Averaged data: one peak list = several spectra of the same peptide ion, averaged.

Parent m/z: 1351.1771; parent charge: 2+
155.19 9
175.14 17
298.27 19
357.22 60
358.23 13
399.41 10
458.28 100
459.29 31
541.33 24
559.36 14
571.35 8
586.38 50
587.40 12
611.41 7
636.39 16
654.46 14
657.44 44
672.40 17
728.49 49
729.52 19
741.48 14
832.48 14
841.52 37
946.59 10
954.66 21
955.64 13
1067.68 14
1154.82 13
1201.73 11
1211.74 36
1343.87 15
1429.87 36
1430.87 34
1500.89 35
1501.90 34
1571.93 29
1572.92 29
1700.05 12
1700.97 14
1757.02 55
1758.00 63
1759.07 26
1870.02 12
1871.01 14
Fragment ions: 175.14 y1, 586.38 y6, 657.44 y7, 728.49 y8, 841.52 y9, 954.66 y10, 1067.68 y11, 1154.82 y12, 1211.74 y13, 1429.87 y15, 1500.89 y16, 1571.93 y17, 1700.05 y18, 1757.02 y19, 1870.02 y20, 357.22 b3, 559.36 b5, 672.40 b6, 832.48 b7, 1201.73 b11, 541.33 b5-H2O, 654.46 b6-H2O, 458.28 y4 or b4, 358.23 b3 M+1, 587.40 y6 M+1, 729.52 y8 M+1, 955.64 y10 M+1, 1430.87 y15 M+1, 1501.90 y16 M+1, 1572.92 y17 M+1, 1700.97 y18 M+1, 1758.00 y19 M+1, 1871.01 y20 M+1
Sequence: C[Carbamidomethyl]PVTTLC[Carbamidomethyl]IGQAASMGSLLLAAGAPGER (confidence 0.99)
Mods: carbamidomethylation on C1 and carbamidomethylation on C7 | Molecular formula: C113H193N33O37S3 | Bonds covered: 18 of 26

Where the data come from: The sample was prepared from Zea mays. Ions fragmented via HCD. Expect fragment mass errors of up to 0.5 m/z.